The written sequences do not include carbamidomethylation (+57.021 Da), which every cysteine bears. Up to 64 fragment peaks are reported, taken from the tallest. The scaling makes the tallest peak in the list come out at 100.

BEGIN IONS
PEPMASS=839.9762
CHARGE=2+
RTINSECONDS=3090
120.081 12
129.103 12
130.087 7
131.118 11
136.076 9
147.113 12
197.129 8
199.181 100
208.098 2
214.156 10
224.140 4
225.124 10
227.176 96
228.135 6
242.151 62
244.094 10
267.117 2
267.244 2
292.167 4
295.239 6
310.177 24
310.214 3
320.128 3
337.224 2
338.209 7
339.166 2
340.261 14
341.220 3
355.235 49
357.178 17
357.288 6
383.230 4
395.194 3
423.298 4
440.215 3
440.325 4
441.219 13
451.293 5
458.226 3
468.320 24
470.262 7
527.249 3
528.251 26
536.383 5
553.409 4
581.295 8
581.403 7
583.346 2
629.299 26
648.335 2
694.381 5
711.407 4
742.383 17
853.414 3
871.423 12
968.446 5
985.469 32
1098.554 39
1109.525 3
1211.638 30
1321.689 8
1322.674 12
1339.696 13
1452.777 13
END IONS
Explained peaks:
ion	m/z
y1-H2O	129.103
y1-NH3	130.087
Imm-Y	136.076
y1	147.113
a2	199.181
int. IQ-CO	214.156
b2	227.176
int. LN	228.135
int. IQ	242.151
int. NE	244.094
y2-H2O	292.167
y2	310.177
int. TSM	320.128
int. LNE-H2O	339.166
b3	340.261
int. LLN	341.220
int. IIQ	355.235
int. LNE	357.178
a4	440.325
y3	441.219
b4-NH3	451.293
int. NELT	458.226
b4	468.320
int. LLNE	470.262
y4	528.251
a5	553.409
b5	581.403
y5	629.299
y6	742.383
y7-H2O	853.414
y7	871.423
y8-NH3	968.446
y8	985.469
y9	1098.554
y10	1211.638
y11-H2O	1321.689
y11-NH3	1322.674
y11	1339.696
y12	1452.777
Proposed peptide: LIIQLLNELTSMYK (confidence 0.99)
Modified residues: none; Formula: C77H131N17O22S; Calculated mass: 1677.9375 Da; Backbone bonds with an ion: 12 of 13; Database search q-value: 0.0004; Source protein: Uncharacterized protein (PF3D7_1366300, A0A5K1K933); Location: 494-507; Neutral mass: 1677.938 Da; Order taken from the database: none

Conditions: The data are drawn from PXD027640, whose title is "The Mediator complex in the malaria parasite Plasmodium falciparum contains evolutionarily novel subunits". Sample: Plasmodium falciparum 3D7. Sample conditions: strain: 3D7; genotype: PfMed31 HA-tagged; treatment: bait: PfMed31-HA. Protein digestion was performed with trypsin. The measurements were made on Q Exactive.